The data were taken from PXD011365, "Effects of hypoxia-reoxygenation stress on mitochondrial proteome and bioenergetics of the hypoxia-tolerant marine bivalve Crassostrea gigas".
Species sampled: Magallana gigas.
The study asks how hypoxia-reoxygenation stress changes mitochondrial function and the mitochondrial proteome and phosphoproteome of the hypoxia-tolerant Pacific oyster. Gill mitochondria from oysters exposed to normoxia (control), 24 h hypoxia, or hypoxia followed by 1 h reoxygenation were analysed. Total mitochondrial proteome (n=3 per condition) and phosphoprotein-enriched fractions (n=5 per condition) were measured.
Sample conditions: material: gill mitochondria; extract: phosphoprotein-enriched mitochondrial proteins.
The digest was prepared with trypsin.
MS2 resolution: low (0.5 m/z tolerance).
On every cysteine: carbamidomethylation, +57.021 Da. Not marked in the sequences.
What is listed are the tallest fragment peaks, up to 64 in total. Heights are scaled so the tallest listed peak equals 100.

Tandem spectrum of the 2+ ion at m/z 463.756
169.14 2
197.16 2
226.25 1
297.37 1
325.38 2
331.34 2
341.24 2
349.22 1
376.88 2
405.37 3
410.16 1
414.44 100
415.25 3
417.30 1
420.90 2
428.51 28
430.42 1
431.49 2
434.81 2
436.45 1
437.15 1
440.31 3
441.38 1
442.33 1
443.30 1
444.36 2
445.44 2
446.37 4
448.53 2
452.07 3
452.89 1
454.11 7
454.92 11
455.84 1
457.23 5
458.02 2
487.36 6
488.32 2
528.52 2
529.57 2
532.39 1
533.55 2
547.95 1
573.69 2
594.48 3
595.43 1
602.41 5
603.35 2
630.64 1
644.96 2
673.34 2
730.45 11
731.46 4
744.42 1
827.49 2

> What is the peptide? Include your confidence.
1. VPGADGVVGR - very strong, 99%

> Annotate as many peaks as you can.
197.16 [b2], 331.34 [y3], 414.44 [y9++], 440.31 [b5], 454.92 [precursor-H2O++], 487.36 [y5], 488.32 [y5 isotope], 602.41 [y6], 603.35 [y6 isotope], 730.45 [y8], 731.46 [y8 isotope], 827.49 [y9]